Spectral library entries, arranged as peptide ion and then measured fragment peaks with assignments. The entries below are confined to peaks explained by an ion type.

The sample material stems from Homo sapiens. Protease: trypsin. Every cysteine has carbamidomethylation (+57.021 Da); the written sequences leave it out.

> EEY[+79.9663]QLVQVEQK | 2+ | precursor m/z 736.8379
341.220|7 = int(QLV)
373.077|7 = int(EY[+79.9663])
386.207|6 = y3-H2O
404.208|17 = y3
469.277|7 = int(QLVQ)
484.113|11 = b3-H2O
485.181|7 = int(Y[+79.9663]QL)
502.116|9 = b3
503.279|29 = y4
599.284|7 = y9-NH3(2+)
607.786|10 = y9(2+)
612.168|33 = b4-H2O
614.312|21 = y5-NH3
630.187|5 = b4
631.340|100 = y5
687.851|8 = precursor-H3PO4(2+)
712.394|5 = y6-H2O
725.254|14 = b5-H2O
726.238|8 = b5-NH3
730.409|78 = y6
743.265|13 = b5
824.324|10 = b6-H2O
842.332|17 = b6
843.490|26 = y7
952.381|8 = b7-H2O
971.550|6 = y8
1309.546|6 = b10-NH3
Probability correct: 0.99

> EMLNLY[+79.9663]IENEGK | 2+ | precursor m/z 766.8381
333.178|72 = y3
356.168|100 = b3-H2O
447.223|51 = y4
580.256|54 = y9(2+)
672.330|36 = y6-NH3
689.356|19 = y6
932.378|90 = y7
1027.459|19 = y8-H2O
1045.456|40 = y8
1046.465|44 = y8+i
1159.511|55 = y9
1272.592|15 = y10
Probability correct: 0.99

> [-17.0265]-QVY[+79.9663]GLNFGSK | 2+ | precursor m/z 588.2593
438.236|12 = y4
454.139|43 = b3
474.695|7 = y8-NH3(2+)
511.159|27 = b4
552.279|100 = y5
596.245|11 = a5
624.243|8 = b5
705.362|14 = y7-NH3
722.385|85 = y7
738.290|14 = b6
948.388|11 = y8-NH3
965.406|55 = y8
Probability correct: 0.99